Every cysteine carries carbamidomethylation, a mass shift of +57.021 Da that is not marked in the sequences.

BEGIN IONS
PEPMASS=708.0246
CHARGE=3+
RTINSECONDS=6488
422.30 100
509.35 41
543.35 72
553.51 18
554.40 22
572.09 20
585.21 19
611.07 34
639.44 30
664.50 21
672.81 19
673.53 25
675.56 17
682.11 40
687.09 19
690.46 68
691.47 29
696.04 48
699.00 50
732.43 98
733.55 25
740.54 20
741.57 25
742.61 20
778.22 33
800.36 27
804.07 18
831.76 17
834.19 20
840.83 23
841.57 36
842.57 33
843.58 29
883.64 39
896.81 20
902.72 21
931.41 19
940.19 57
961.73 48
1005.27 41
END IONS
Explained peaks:
  732.43 y6
  940.19 b16 2+
  696.04 b12 2+
  961.73 y16 2+
  509.35 y9 2+
  1005.27 y17 2+
  883.64 b15 2+
  611.07 b10 2+
  639.44 b11 2+
  733.55 y6 iso1
  840.83 y14 2+
  902.72 y8
  834.19 b14 2+
  896.81 y15 2+
  585.21 y5
  553.51 b9 2+
Rank 1: ISEIEKM(+15.99)EEDGLFEVLPK
Reliability: 99%
PTMs: oxidation on M7
Molecular formula: C94H152N20O33S
Mass error: -1.5 ppm
Backbone bonds with an ion: 12 of 17
Organism: Staphylococcus aureus
Measured neutral mass: 2121.052 Da

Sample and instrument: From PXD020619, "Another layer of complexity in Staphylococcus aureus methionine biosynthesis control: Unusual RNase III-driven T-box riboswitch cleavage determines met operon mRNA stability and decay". The sample was taken from Staphylococcus aureus subsp. aureus str. Newman. The protease here was trypsin. Ions fragmented via CID. MS2 resolution: low (0.5 m/z tolerance).